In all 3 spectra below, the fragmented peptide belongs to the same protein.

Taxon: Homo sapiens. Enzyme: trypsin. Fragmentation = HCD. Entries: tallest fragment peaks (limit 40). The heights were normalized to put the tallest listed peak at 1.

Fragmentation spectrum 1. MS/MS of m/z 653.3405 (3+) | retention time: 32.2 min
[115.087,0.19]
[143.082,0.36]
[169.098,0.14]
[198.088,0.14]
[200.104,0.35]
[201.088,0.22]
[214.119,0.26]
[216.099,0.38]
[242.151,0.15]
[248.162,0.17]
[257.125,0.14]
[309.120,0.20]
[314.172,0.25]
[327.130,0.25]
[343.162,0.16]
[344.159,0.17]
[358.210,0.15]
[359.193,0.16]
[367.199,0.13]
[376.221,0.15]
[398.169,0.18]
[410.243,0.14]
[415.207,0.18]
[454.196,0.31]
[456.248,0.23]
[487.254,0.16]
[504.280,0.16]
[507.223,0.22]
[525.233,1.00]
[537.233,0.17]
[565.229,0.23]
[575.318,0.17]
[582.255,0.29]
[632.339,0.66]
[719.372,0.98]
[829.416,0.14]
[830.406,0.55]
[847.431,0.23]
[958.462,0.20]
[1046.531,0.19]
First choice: AAAQ[Deamidated]LLQSQAQQSGAQQTK
Estimated confidence: confident, 99%
Close rivals: none
Annotation:
[115.087,0.19] a2
[143.082,0.36] b2
[169.098,0.14] n/a
[198.088,0.14] int QS-H2O
[200.104,0.35] int QA
[201.088,0.22] int AQ[Deamidated]
[214.119,0.26] b3
[216.099,0.38] int QS
[242.151,0.15] int LQ
[248.162,0.17] y2
[257.125,0.14] int QQ
[309.120,0.20] n/a
[314.172,0.25] int AQ[Deamidated]L
[327.130,0.25] n/a
[343.162,0.16] b4
[344.159,0.17] int QSQ
[358.210,0.15] y3-H2O
[359.193,0.16] y3-NH3
[367.199,0.13] n/a
[376.221,0.15] y3
[398.169,0.18] n/a
[410.243,0.14] n/a
[415.207,0.18] n/a
[454.196,0.31] n/a
[456.248,0.23] b5
[487.254,0.16] y4-NH3
[504.280,0.16] y4
[507.223,0.22] n/a
[525.233,1.00] n/a
[537.233,0.17] n/a
[565.229,0.23] n/a
[575.318,0.17] y5
[582.255,0.29] n/a
[632.339,0.66] y6
[719.372,0.98] y7
[829.416,0.14] y8-H2O
[830.406,0.55] y8-NH3
[847.431,0.23] y8
[958.462,0.20] y9-NH3
[1046.531,0.19] y10

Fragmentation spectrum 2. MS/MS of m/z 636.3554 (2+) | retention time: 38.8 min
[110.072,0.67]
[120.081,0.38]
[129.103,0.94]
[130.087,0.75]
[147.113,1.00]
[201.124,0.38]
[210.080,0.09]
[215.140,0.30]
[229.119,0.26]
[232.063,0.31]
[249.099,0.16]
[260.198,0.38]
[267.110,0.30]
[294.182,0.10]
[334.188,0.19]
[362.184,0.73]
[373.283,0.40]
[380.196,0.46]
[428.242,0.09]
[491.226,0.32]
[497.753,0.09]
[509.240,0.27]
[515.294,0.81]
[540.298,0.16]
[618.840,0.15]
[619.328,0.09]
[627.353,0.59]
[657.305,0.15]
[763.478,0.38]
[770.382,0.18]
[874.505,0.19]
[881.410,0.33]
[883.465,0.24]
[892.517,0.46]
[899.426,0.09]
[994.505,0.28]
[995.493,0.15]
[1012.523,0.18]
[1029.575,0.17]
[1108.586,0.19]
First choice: ELHEKFDLLK
Estimated confidence: confident, 99%
Close rivals: none
Annotation:
[110.072,0.67] immonium H
[120.081,0.38] immonium F
[129.103,0.94] y1-H2O
[130.087,0.75] y1-NH3
[147.113,1.00] y1
[201.124,0.38] int DL-CO
[210.080,0.09] n/a
[215.140,0.30] a2
[229.119,0.26] int DL
[232.063,0.31] n/a
[249.099,0.16] int HE-H2O
[260.198,0.38] y2
[267.110,0.30] int HE
[294.182,0.10] n/a
[334.188,0.19] n/a
[362.184,0.73] b3-H2O
[373.283,0.40] y3
[380.196,0.46] b3
[428.242,0.09] n/a
[491.226,0.32] b4-H2O
[497.753,0.09] b8-H2O 2+
[509.240,0.27] b4
[515.294,0.81] y8 2+
[540.298,0.16] n/a
[618.840,0.15] n/a
[619.328,0.09] b5-H2O
[627.353,0.59] prec-H2O 2+
[657.305,0.15] n/a
[763.478,0.38] y6
[770.382,0.18] n/a
[874.505,0.19] y7-H2O
[881.410,0.33] b7-H2O
[883.465,0.24] n/a
[892.517,0.46] y7
[899.426,0.09] b7
[994.505,0.28] b8-H2O
[995.493,0.15] b8-NH3
[1012.523,0.18] b8
[1029.575,0.17] y8
[1108.586,0.19] b9-NH3

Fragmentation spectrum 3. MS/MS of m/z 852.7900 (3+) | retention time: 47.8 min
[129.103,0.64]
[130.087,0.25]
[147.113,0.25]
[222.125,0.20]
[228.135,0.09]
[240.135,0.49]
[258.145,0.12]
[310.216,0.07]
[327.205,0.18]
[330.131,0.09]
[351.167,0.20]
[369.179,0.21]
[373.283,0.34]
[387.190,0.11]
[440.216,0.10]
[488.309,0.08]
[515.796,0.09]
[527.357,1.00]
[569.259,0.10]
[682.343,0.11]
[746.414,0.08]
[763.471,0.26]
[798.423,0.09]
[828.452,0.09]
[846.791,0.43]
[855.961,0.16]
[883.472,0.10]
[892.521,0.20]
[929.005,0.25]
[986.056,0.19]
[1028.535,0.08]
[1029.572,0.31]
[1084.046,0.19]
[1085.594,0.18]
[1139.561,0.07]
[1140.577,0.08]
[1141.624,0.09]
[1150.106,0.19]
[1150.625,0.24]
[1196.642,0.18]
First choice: EKEAELKEAEKELHEKFDLLK
Estimated confidence: confident, 99%
Close rivals: none
Annotation:
[129.103,0.64] y1-H2O
[130.087,0.25] y1-NH3
[147.113,0.25] y1
[222.125,0.20] n/a
[228.135,0.09] n/a
[240.135,0.49] b2-H2O
[258.145,0.12] b2
[310.216,0.07] n/a
[327.205,0.18] n/a
[330.131,0.09] int EAE
[351.167,0.20] n/a
[369.179,0.21] b3-H2O
[373.283,0.34] y3
[387.190,0.11] b3
[440.216,0.10] b4-H2O
[488.309,0.08] y4
[515.796,0.09] n/a
[527.357,1.00] n/a
[569.259,0.10] b5-H2O
[682.343,0.11] b6-H2O
[746.414,0.08] n/a
[763.471,0.26] y6
[798.423,0.09] n/a
[828.452,0.09] b7
[846.791,0.43] prec-H2O 3+
[855.961,0.16] y14-H2O 2+
[883.472,0.10] n/a
[892.521,0.20] y7
[929.005,0.25] y15 2+
[986.056,0.19] n/a
[1028.535,0.08] b9
[1029.572,0.31] y8
[1084.046,0.19] b18-NH3 2+
[1085.594,0.18] y18 2+
[1139.561,0.07] b10-H2O
[1140.577,0.08] b19-NH3 2+
[1141.624,0.09] n/a
[1150.106,0.19] y19 2+
[1150.625,0.24] n/a
[1196.642,0.18] b20-H2O 2+

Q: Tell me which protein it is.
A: Septin-11 (SEPTIN11, Q9NVA2).

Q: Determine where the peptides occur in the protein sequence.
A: EKEAELKEAEKELHEKFDLLK (351-371), ELHEKFDLLK (362-371), AAAQLLQSQAQQSGAQQTK (400-418).

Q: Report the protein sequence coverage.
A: 9% of the protein: 40 of 429 residues.